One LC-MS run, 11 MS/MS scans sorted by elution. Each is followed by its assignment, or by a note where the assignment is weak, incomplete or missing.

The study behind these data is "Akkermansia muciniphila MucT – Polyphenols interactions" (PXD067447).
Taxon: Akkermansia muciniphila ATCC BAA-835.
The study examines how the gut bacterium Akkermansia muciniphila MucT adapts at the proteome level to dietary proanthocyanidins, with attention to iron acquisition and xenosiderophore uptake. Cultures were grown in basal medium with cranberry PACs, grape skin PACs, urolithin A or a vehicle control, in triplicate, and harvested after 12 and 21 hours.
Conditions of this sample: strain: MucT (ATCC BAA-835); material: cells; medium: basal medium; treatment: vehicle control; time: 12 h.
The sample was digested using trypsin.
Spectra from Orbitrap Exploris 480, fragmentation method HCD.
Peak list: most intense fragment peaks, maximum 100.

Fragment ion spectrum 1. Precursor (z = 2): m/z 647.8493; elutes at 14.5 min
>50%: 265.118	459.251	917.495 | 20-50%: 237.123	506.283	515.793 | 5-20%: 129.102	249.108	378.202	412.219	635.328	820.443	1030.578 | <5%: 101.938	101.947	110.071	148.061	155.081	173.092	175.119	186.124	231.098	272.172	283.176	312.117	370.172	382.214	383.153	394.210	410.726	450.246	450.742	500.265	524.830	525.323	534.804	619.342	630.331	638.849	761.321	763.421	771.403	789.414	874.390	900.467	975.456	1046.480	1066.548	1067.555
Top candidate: TYLPGKEPHPR, very high
Ion assignments:
y8 917.50
y8^2 459.25
b2 265.12
a2 237.12
y9^2 515.79
y4 506.28
y7 820.44
y9 1030.58
y5 635.33
internal PGKE 412.22
b3 378.20
internal PGK 283.18
y2 272.17
y1 175.12
y6 763.42
y7^2 410.73
y8-17 900.47
immonium H 110.07
y6^2 382.21
b7 789.41
precursor-18^2 638.85
y8-17^2 450.74
internal GK 186.12
y8-18^2 450.25
internal PG 155.08
b7-18 771.40

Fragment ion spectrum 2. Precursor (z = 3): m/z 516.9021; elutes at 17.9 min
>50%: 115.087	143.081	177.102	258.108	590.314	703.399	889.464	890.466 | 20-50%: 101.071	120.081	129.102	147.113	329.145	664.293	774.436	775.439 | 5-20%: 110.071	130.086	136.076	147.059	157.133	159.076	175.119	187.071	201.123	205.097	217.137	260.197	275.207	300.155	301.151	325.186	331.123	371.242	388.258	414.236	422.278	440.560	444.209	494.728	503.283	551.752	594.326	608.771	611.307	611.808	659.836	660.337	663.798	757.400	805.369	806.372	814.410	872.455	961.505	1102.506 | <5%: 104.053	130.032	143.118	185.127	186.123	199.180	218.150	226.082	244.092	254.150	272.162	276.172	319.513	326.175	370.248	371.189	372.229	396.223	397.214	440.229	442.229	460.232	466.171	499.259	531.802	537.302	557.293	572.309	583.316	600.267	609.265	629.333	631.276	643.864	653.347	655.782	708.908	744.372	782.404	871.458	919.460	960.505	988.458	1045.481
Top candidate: GFQNGGC[Propionamide]GYGDFKK, high
Ion assignments:
a2 177.10
immonium F 120.08
y1-18 129.10
y12-17^2 664.29
y1 147.11
immonium Q 101.07
y7 814.41
y5 594.33
immonium Y 136.08
y10^2 551.75
y1-17 130.09
y3 422.28
y12-18^2 663.80
y11^2 608.77
b2 205.10
y6 757.40
y10 1102.51
y8^2 494.73
y2 275.21
y8 988.46
y11-17^2 600.27
y9 1045.48
y4 537.30

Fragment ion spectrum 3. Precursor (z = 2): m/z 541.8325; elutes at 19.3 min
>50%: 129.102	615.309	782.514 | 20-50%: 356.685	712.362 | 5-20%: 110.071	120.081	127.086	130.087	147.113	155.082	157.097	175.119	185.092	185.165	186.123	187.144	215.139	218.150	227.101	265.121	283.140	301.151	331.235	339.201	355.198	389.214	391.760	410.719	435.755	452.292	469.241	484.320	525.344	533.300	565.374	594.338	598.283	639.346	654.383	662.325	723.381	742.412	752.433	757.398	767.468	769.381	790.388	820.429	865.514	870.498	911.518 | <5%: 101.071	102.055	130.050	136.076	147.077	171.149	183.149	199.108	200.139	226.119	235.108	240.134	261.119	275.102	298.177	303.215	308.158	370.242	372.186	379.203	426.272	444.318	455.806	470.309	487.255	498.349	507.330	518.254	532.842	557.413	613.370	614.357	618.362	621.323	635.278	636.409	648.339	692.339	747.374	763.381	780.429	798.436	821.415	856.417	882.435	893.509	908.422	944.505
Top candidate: N[Deamidated]GKPQLIIAK, very high
Ion assignments:
y1-18 129.10
y7 782.51
y2 218.15
b3-18 283.14
b7 752.43
y1 147.11
b6 639.35
y7^2 391.76
y3 331.24
y9^2 484.32
y1-17 130.09
b8 865.51
b3 301.15
y2-18 200.14
y8^2 455.81
y4 444.32
immonium Q 101.07

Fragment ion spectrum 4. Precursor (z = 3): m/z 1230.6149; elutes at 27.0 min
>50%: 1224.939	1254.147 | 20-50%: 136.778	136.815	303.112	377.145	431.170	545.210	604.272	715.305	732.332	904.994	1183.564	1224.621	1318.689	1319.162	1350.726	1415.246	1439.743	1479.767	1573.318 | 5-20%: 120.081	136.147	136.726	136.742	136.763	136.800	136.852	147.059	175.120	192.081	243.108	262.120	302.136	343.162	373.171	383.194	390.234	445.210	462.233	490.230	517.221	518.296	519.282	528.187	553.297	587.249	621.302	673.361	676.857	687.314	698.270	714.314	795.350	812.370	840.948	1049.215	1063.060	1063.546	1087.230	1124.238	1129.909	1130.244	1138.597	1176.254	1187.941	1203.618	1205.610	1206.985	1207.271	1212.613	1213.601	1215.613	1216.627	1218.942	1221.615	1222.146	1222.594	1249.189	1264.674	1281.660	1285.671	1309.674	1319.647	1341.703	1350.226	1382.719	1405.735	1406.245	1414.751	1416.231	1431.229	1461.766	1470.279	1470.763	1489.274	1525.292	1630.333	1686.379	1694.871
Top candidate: C[Propionamide]QQNPAVNKEPWVSNDKSQLGGFVYRPGVSSAR, moderate
Ion assignments:
precursor-17^3 1224.94
y23^2 1254.15
y29^2 1573.32
y17^2 904.99
b4 545.21
y26^2 1439.74
b2 303.11
precursor-18^3 1224.62
y24^2 1318.69
b10 1183.56
b3 431.17
b7 812.37
y31^3+i 1130.24
y25^2 1382.72
y20^2 1063.06
y30^3 1087.23
y27^2 1489.27
y11-17 1221.62
immonium F 120.08
y7 673.36
b7-17 795.35
y30^2 1630.33
a1 147.06
y26-17^2 1431.23
y5 519.28
y24-18^2 1309.67
y31^3 1129.91
y1 175.12
y16^2 840.95
a4 517.22
y13^2 676.86
internal GGF 262.12
b4-17 528.19
y22^2 1205.61

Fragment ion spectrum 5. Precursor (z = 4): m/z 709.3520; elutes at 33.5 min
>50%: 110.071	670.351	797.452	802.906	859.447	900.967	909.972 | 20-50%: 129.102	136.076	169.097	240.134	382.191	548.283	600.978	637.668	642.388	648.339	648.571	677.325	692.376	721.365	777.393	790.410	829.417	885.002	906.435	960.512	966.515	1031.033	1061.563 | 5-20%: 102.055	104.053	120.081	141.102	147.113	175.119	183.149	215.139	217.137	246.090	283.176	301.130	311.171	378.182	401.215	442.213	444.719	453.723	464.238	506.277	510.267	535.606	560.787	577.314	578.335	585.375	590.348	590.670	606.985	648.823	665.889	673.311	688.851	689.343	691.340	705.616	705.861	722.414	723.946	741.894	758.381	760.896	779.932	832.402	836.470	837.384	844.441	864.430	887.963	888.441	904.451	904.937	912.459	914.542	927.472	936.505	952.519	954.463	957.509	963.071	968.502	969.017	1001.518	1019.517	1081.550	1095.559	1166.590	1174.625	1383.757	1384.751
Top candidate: MIHYQPELC[Propionamide]QHPLFVHIEFPER, moderate
Ion assignments:
immonium H 110.07
y5 677.33
y11^2 692.38
immonium Y 136.08
y6 790.41
b3 382.19
y4 548.28
y17^3 721.37
y17^2 1081.55
y1 175.12
y7 927.47
immonium F 120.08
immonium E 102.06
b5 673.31
b15^2 954.46
a2 217.14
y7^2 464.24
y3 401.22
y12^2 760.90
y15^2 968.50
b14^2 904.94
y11+i 1384.75
y11 1383.76
immonium M 104.05

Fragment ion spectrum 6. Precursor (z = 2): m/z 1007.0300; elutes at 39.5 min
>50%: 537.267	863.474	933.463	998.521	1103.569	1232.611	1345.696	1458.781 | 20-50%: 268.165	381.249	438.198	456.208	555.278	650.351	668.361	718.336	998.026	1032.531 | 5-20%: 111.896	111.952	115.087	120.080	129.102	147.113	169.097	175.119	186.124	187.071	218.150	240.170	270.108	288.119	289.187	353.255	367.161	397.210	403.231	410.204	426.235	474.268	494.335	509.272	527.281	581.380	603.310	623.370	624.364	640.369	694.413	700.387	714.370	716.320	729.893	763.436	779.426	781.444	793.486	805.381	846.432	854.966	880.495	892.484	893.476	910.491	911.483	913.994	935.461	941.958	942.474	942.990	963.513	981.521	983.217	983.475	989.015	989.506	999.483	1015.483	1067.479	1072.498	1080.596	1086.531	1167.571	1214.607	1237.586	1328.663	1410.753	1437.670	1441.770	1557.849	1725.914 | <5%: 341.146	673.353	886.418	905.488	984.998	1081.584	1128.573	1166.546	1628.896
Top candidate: EGTPAVILEAVSKDEANAAK, very high
Ion assignments:
y17^2 863.47
y13 1345.70
precursor-17^2 998.52
y14 1458.78
y12 1232.61
y9 933.46
b6-18 537.27
y11 1103.57
b6 555.28
y10 1032.53
precursor-18^2 998.03
b5-18 438.20
b7-18 650.35
internal PAV 268.17
b7 668.36
b5 456.21
internal PAVI 381.25
y7 718.34
y6 603.31
internal PA 169.10
y2 218.15
y8 846.43
y1-18 129.10
b8-18 763.44
y15^2 779.43
y5 474.27
b8 781.44
b10 981.52
a6 527.28
y14^2 729.89
y15 1557.85
internal PAVIL 494.34
b9 910.49
b3 288.12
y4 403.23
b9-18 892.48
b4-18 367.16
y1 147.11
y3 289.19
y18^2 913.99
b3-18 270.11
y12-18 1214.61
a7 640.37
b10-18 963.51
b2 187.07
b11 1080.60
y13-17 1328.66
y17-17^2 854.97
b14 1410.75
y13^2 673.35
y18-17^2 905.49
y16 1628.90

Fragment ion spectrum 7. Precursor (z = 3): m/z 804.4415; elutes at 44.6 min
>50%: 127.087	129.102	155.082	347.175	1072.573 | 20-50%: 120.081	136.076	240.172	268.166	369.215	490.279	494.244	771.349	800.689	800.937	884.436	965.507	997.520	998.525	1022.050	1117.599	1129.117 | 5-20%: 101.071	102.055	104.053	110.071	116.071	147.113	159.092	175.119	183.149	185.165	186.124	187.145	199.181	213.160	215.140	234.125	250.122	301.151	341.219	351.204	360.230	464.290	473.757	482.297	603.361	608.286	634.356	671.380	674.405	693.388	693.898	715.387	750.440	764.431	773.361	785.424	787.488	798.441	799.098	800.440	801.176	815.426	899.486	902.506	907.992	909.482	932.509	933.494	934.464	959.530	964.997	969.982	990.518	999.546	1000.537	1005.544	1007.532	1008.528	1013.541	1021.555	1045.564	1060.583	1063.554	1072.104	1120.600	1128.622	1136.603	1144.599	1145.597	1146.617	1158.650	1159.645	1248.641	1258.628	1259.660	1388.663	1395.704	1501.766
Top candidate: GPITLDGKKLEN[Deamidated]FLIYNFPCK, high
Ion assignments:
b2 155.08
a2 127.09
y18^2 1072.57
y3 347.18
y1-18 129.10
y7 884.44
y6 771.35
y16^2 965.51
immonium F 120.08
y17^2 1022.05
y8+i 998.53
y8 997.52
b3 268.17
b4 369.22
immonium Y 136.08
a3 240.17
y19^2 1129.12
y4 494.24
y15^2 907.99
b17^2 959.53
y5 608.29
b4-18 351.20
internal GK 186.12
internal IT 215.14
internal IT-28 187.15
y1 147.11
y13^2 815.43
immonium E 102.06
b16^2 902.51
y18-18^2 1063.55
precursor-18^3 798.44
y11 1388.66
y12 1501.77
y2 250.12
y19-17^2 1120.60
b14^2 764.43
b5-18 464.29
y20^3 785.42
a4 341.22
y17-17^2 1013.54
y15-17^2 899.49
y9 1144.60
b5 482.30
internal DGK 301.15
b12^2 634.36

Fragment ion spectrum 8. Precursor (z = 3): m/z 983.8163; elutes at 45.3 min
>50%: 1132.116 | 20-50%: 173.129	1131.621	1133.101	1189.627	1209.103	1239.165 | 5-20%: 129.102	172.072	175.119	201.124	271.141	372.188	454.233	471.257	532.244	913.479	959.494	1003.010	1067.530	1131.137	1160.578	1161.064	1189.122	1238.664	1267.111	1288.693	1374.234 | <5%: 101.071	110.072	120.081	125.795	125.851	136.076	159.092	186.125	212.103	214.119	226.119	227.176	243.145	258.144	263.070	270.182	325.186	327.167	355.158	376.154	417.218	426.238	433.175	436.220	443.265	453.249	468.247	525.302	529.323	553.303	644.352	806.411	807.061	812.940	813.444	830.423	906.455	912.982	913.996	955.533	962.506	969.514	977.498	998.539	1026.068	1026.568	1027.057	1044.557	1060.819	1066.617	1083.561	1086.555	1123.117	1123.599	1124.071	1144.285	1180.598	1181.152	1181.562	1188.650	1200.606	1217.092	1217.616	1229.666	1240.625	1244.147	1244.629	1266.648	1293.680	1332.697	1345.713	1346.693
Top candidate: VGLM[Oxidation]DPWESPYYIILNANPDDRTPR picked at isotope +1, high
Ion assignments:
y20^2 1209.10
y17^2 1003.01
y18^2 1067.53
y16^2 959.49
a2 129.10
y19^2 1160.58
b5 532.24
y1 175.12
immonium Y 136.08
b3 270.18
b4 417.22
y4 529.32
b5-64 468.25
y5 644.35
immonium W 159.09

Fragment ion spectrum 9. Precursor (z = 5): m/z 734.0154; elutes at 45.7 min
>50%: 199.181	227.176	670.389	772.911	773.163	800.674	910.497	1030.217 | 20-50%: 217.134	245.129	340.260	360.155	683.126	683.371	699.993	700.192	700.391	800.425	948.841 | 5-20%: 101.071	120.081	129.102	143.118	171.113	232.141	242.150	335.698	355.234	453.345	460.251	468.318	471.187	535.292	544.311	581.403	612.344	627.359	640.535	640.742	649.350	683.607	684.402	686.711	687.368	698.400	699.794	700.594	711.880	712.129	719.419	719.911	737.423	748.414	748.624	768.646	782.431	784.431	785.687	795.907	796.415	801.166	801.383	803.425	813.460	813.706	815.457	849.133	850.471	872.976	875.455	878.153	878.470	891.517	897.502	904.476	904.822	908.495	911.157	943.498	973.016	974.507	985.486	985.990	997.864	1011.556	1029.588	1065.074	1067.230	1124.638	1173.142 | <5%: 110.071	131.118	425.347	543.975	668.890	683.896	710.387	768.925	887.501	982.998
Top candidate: GIPFIVNNRIDLALALEADGVHIGQRDLPVPSVR picked at isotope +1, high
Ion assignments:
y32^5+i 699.99
y32^5+2i 700.19
y32^5+3i 700.39
a2 143.12
y18^2 973.02
y15^2 815.46
y32^5 699.79
y17^2 908.50
b9 1011.56
immonium F 120.08
immonium Q 101.07
y16^2 872.98
y13^2 737.42
y20^2 1065.07
b10 1124.64
y19^3 686.71
b2 171.11
y11^2 612.34
y15^3+i 544.31
y12^2 668.89
y20^3 710.39
y15^3 543.98
immonium H 110.07

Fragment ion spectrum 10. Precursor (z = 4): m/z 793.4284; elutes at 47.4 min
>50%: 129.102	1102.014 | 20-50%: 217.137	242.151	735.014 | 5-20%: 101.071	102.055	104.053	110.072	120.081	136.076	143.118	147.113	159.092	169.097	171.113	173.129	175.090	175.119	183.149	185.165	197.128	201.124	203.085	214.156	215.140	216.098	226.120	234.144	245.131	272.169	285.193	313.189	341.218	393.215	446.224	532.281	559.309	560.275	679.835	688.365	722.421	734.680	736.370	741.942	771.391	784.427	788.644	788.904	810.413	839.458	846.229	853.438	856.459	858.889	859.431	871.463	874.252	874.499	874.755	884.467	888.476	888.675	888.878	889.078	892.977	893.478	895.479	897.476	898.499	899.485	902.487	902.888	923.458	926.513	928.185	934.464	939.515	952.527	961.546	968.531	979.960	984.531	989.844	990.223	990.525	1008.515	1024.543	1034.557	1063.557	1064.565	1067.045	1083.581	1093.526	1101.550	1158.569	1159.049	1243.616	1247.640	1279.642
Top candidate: VCGETLNQIKWLTVILDEGQQIKNPDSK picked at isotope +1, moderate; VCGETLN[Deamidated]QIKWLTVILDEGQQIKNPDSK, very low
Deamidation and a 13C precursor both add about 1 Da.
Ion assignments for the first candidate:
y1-18 129.10
y13^2 736.37
y2 234.14
y3^2 175.09
precursor-17^4 788.90
y16^2+i 893.48
y7-17 784.43
immonium W 159.09
y4 446.22
y11 1243.62
b2 203.09
immonium Q 101.07
y16^2 892.98
immonium E 102.06
y6 688.37
y22^3 856.46
y12^2 679.84
b27^3 1008.52
y1 147.11
y5 560.28
y16-17^2 884.47

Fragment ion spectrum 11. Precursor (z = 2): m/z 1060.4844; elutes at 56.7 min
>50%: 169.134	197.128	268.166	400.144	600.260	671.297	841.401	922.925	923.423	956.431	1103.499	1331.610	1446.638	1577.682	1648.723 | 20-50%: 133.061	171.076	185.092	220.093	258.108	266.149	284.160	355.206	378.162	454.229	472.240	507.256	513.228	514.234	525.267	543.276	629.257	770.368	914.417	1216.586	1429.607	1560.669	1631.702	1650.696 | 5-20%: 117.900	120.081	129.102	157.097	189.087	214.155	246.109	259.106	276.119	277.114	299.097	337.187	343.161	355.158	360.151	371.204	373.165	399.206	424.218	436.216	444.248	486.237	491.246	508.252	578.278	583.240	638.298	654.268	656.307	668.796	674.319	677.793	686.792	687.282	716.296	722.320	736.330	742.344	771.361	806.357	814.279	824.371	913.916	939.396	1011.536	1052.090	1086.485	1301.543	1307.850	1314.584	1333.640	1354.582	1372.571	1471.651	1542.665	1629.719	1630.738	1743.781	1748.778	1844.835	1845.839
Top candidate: TSSPVAMDDLFDAVASLTGSN with a sodium ion in place of a proton (+21.982 Da); the site is not settled, high
Ion assignments:
y14 1446.64
y11 1103.50
y15 1577.68
internal PV-28 169.13
y16 1648.72
y10 956.43
internal PVA 268.17
internal PV 197.13
y13 1331.61
y4 378.16
y12 1216.59
b3-18 258.11
b6-18 525.27
internal PVAMD 514.23
internal SPV 284.16
y1 133.06
b5 472.24
y2 220.09
internal PVAMDD 629.26
internal SPV-18 266.15
y14-17 1429.61
y16-17 1631.70
b6 543.28
internal SP 185.09
b2-18 171.08
b5-18 454.23
y3 277.11
b13 1372.57
y13-17 1314.58
y4-18 360.15
a5 444.25
b12 1301.54
b15 1542.67
y5 491.25
b14 1471.65
internal PVAM 399.21
y18+i 1845.84
b7-18 656.31
internal TGS 246.11
y3-18 259.11
b4-18 355.16
immonium F 120.08
y6 578.28
y10-17 939.40
y18 1844.84
b3 276.12
b7 674.32
b2 189.09
b16 1629.72
internal SP-28 157.10